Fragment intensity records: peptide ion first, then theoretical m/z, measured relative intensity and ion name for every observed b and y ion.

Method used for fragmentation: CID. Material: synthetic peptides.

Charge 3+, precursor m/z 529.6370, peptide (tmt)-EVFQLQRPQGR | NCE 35
175.119;8(y1) 232.140;6(y2)
307.180;4(y5++) 359.213;17(b1)
360.199;6(y3) 371.209;4(y6++)
427.751;6(y7++) 457.252;100(y4)
458.281;77(b2) 491.781;6(y8++)
565.830;58(b7++) 605.350;54(b3)
613.353;8(y5) 614.849;46(y10++)
678.385;33(b9++) 706.896;77(b10++)
733.408;60(b4) 846.492;15(b5)
974.551;6(b6)

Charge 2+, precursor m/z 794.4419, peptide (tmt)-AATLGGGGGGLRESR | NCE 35
262.151;28(y2) 301.207;10(b1)
372.244;16(b2) 391.194;5(y3)
416.225;1(y8++) 473.292;19(b3)
547.295;3(y4) 558.299;5(y12++)
586.376;19(b4) 599.349;7(b12++)
608.823;4(y13++) 643.398;14(b5)
644.342;12(y14++) 660.379;4(y5)
663.870;13(b13++) 700.419;11(b6)
707.386;46(b14++) 717.400;100(y6)
757.441;12(b7) 774.422;33(y7)
814.462;5(b8) 831.443;2(y8)
871.484;6(b9) 888.465;5(y9)
928.505;7(b10) 945.486;6(y10)
1002.508;15(y11) 1041.589;5(b11)
1115.592;4(y12) 1197.690;10(b12)
1216.639;7(y13) 1287.676;4(y14)
1326.733;63(b13) 1413.765;21(b14)

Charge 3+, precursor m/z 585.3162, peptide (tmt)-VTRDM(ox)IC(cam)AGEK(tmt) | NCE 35
351.211;100(b4++) 376.276;67(y1)
562.340;100(y3) 633.377;67(y4)
689.836;33(b10++) 793.408;33(y5)

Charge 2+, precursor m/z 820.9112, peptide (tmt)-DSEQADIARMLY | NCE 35
345.197;12(b1) 432.229;4(b2)
561.272;18(b3) 582.307;4(y4)
608.312;27(b9++) 653.344;6(y5)
673.832;23(b10++) 689.330;12(b4)
730.374;38(b11++) 760.367;9(b5)
766.428;87(y6) 875.394;100(b6)
881.455;7(y7) 952.492;6(y8)
988.478;10(b7) 1059.516;7(b8)
1080.551;11(y9) 1209.593;3(y10)
1296.625;19(y11)

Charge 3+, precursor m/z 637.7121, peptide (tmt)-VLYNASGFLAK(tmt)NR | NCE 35
289.162;1(y2) 329.239;18(b1)
359.232;3(y4++) 415.774;5(y5++)
442.323;18(b2) 489.308;7(y6++)
517.819;9(y7++) 561.335;9(y8++)
596.854;9(y9++) 605.386;13(b3)
646.420;4(y3) 653.875;7(y10++)
717.457;12(y4) 719.429;17(b4)
735.407;38(y11++) 790.466;9(b5)
791.949;46(y12++) 811.987;14(b11++)
830.541;7(y5) 869.009;22(b12++)
877.498;100(b6) 934.520;17(b7)
977.609;3(y6) 1034.631;5(y7)
1081.588;8(b8) 1121.663;4(y8)
1192.700;1(y9) 1194.672;1(b9)
1306.743;3(y10)

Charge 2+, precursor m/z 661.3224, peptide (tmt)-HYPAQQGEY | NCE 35
349.695;2(b4++) 367.229;8(b1)
368.145;2(y3) 413.724;9(b5++)
477.753;32(b6++) 496.204;6(y4)
506.264;15(b7++) 530.292;34(b2)
570.785;100(b8++) 624.262;5(y5)
627.345;2(b3) 698.382;13(b4)
792.352;23(y7) 826.441;24(b5)
954.500;6(b6) 955.416;7(y8)
1011.521;3(b7)

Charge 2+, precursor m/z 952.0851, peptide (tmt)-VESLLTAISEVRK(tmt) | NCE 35
329.239;24(b1) 376.276;49(y1)
458.281;56(b2) 516.324;4(y7++)
532.377;11(y2) 545.313;59(b3)
566.848;3(y8++) 623.390;3(y9++)
631.445;100(y3) 658.397;78(b4)
679.932;4(y10++) 723.448;36(y11++)
760.488;16(y4) 764.451;27(b12++)
771.481;90(b5) 787.969;10(y12++)
847.520;64(y5) 872.529;64(b6)
943.566;18(b7) 960.604;36(y6)
1031.641;62(y7) 1056.650;49(b8)
1132.689;94(y8) 1143.682;16(b9)
1245.773;74(y9) 1272.725;16(b10)
1358.857;23(y10) 1371.793;10(b11)
1445.889;46(y11) 1527.894;21(b12)
1574.932;43(y12)

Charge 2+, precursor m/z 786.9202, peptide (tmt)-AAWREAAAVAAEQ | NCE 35
276.119;1(y2) 301.207;3(b1)
347.156;2(y3) 372.244;2(b2)
418.193;3(y4) 457.756;1(b6++)
493.274;3(b7++) 517.262;71(y5)
528.793;12(b8++) 558.324;2(b3)
578.327;22(b9++) 588.299;1(y6)
613.846;46(b10++) 649.364;42(b11++)
659.336;1(y7) 714.425;100(b4)
730.373;2(y8) 843.467;3(b5)
914.505;3(b6) 985.542;5(b7)
1015.517;2(y10) 1056.579;6(b8)
1155.647;13(b9) 1201.596;2(y11)
1226.684;8(b10) 1272.633;4(y12)
1297.721;8(b11) 1426.764;5(b12)

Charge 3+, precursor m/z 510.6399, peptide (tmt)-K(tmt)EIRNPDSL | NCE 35
219.134;10(y2) 294.218;10(b1++)
358.739;100(b2++) 415.281;20(b3++)
431.214;20(y4) 493.332;20(b4++)
550.353;30(b5++) 656.393;60(b7++)
699.909;30(b8++) 701.358;20(y6)
814.442;30(y7)